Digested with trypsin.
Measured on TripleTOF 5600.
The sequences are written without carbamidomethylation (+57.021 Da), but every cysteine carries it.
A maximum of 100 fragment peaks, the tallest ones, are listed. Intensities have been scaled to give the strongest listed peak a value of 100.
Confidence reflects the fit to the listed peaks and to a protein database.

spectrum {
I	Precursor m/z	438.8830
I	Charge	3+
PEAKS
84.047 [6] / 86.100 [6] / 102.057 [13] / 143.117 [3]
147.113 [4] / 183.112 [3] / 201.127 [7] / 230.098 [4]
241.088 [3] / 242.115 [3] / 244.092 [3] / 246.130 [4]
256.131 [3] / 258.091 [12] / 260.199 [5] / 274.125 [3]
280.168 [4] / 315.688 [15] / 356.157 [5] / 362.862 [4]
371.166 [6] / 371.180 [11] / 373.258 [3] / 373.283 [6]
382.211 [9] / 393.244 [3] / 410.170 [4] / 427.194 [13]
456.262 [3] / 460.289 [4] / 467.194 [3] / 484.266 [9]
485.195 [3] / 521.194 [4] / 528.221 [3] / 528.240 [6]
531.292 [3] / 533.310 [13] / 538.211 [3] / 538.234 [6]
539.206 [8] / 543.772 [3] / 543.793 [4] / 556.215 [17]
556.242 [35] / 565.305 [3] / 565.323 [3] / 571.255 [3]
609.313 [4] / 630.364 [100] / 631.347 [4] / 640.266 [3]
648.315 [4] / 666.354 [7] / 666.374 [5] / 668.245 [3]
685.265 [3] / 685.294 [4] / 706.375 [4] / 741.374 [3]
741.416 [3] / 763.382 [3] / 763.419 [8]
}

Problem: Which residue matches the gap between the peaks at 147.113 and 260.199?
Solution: The step is 113.086; leucine or isoleucine (L/I) has residue mass 113.084 and matches it.

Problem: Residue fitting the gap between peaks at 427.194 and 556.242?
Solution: The interval measures 129.048 and matches glutamate (E), residue mass 129.043.

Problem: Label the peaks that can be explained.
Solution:
y1	147.113
y2	260.199
y3	373.283
y4	533.310
y5	630.364
y5++	315.688
b3	256.131
b5	427.194
b6	556.242
b7	685.265
b5-NH3	410.170
b6-H2O	538.234
b6-NH3	539.206
b7-NH3	668.245
a6	528.240
int PC-CO	230.098
int PSG	242.115
int NE	244.092
int CL-CO	246.130
int PC	258.091
int CL	274.125
int PSGN	356.157
E immonium	102.057

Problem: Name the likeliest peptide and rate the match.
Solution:
#1 APSGNEEPCLLK (confidence 0.99)

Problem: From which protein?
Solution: Filamin-C (FLNC, Q14315), residues 1983 to 1994.

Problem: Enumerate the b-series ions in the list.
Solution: b3, b5, b6 and b7.